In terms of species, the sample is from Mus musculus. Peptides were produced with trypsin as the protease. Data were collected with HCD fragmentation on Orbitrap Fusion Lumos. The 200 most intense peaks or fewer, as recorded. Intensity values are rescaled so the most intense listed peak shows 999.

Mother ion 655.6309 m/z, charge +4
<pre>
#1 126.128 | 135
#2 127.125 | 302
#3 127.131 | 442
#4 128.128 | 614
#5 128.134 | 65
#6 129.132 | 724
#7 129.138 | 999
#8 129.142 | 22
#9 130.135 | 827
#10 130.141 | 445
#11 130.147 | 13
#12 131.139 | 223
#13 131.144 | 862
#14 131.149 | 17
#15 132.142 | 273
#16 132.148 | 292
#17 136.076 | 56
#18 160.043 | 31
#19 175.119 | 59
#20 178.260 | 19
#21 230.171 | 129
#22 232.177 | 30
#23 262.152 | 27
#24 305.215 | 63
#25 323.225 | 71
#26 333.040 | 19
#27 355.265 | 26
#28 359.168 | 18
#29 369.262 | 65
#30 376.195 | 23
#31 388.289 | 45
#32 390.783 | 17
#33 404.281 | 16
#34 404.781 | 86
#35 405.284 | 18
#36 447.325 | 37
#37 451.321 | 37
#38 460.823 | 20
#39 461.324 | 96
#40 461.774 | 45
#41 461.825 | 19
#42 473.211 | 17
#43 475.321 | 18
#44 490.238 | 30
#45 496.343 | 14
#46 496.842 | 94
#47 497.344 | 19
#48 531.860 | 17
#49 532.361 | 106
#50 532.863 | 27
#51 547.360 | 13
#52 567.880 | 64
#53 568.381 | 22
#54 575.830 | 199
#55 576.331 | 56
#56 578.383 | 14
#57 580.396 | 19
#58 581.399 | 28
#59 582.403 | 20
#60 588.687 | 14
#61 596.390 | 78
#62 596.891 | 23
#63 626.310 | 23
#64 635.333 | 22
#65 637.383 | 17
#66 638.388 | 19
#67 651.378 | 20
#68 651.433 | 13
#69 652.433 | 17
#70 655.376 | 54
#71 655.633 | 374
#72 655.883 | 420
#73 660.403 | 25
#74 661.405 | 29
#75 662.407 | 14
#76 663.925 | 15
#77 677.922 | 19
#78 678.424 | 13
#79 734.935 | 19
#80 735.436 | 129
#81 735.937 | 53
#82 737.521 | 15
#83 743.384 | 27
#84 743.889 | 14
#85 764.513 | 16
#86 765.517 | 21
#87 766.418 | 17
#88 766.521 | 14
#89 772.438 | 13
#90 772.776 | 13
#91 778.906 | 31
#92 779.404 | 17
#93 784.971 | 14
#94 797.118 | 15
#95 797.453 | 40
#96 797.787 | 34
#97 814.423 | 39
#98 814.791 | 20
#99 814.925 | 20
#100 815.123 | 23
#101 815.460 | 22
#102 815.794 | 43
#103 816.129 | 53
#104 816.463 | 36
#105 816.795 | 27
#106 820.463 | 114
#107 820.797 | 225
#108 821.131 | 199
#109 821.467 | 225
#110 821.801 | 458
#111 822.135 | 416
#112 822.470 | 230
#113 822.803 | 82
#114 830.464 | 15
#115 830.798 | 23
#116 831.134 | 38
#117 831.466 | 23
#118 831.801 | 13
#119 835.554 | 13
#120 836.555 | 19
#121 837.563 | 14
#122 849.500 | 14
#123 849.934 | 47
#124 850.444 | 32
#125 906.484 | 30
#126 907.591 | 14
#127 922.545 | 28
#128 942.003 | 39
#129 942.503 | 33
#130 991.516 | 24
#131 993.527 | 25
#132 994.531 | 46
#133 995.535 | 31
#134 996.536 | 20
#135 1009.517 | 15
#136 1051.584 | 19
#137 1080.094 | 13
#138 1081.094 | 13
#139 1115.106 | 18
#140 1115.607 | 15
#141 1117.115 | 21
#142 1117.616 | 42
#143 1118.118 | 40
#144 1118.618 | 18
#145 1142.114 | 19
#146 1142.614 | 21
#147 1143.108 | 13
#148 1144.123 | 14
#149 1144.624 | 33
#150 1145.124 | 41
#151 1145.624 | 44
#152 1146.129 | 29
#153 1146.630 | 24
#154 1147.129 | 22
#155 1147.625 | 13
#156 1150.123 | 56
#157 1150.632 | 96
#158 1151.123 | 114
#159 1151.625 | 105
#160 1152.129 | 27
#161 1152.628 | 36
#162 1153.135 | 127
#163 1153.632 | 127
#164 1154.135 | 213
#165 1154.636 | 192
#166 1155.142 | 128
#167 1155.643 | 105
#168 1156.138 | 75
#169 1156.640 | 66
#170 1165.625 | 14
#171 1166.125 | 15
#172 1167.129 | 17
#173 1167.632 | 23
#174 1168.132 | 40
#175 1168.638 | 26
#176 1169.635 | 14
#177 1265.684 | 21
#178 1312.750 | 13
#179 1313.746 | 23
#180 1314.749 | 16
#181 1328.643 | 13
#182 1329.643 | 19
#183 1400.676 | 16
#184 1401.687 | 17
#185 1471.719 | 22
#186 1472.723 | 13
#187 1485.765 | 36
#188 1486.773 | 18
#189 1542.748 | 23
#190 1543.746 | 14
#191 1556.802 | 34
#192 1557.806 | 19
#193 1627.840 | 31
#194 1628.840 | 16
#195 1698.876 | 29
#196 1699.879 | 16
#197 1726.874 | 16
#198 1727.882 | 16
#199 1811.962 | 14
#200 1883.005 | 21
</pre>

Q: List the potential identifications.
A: (+304.21)-K(+304.21)ALAAAGYDVEK(+304.21)NNSR
ID confidence: near certain
Could also be: none

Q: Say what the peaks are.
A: 126.128 is reporter, 127.125 is reporter, 127.131 is reporter, 128.128 is reporter, 128.134 is reporter, 129.132 is reporter, 129.138 is reporter, 129.142 is reporter, 130.135 is reporter, 130.141 is reporter, 130.147 is reporter, 131.139 is reporter, 131.144 is reporter, 131.149 is reporter, 132.142 is reporter, 132.148 is reporter, 136.076 is imm Y, 175.119 is y1, 262.152 is y2, 305.215 is intact tag, 359.168 is y3-NH3, 369.262 is b1 2+, 376.195 is y3, 404.781 is b2 2+, 405.284 is b2 2+ iso1, 461.324 is b3 2+, 461.774 is y5 2+, 461.825 is b3 2+ iso1, 473.211 is y4-NH3, 490.238 is y4, 496.842 is b4 2+, 497.344 is b4 2+ iso1, 532.361 is b5 2+, 532.863 is b5 2+ iso1, 567.880 is b6 2+, 568.381 is b6 2+ iso1, 575.830 is y7 2+, 576.331 is y7 2+ iso1, 596.390 is b7 2+, 596.891 is b7 2+ iso1, 651.378 is p-NH3 4+, 655.633 is p 4+, 655.883 is p 4+ iso1, 677.922 is b8 2+, 678.424 is b8 2+ iso1, 735.436 is b9 2+, 735.937 is b9 2+ iso1, 737.521 is b1, 743.384 is y10 2+, 743.889 is y10 2+ iso1, 778.906 is y11 2+, 779.404 is y11 2+ iso1, 784.971 is b10 2+, 814.423 is y12 2+, 814.925 is y12 2+ iso1, 849.934 is y13 2+, 850.444 is y13 2+ iso1, 906.484 is y14 2+, 922.545 is y5, 942.003 is y15 2+, 942.503 is y15 2+ iso1, 1051.584 is y6, 1265.684 is y8, 1485.765 is y10, 1486.773 is y10 iso1, 1556.802 is y11, 1557.806 is y11 iso1, 1627.840 is y12, 1628.840 is y12 iso1, 1698.876 is y13, 1699.879 is y13 iso1, 1811.962 is y14, 1883.005 is y15

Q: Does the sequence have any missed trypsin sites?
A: 2 (after K1 and K12).

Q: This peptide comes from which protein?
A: Histone H1.2 (H1-2, P15864), residues 64 to 79; it is shared, with other genes numbering 4.

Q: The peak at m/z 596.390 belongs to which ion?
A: The m/z 596.390 peak is b7 2+, meaning the first 7 residues (KALAAAG), charge 2+.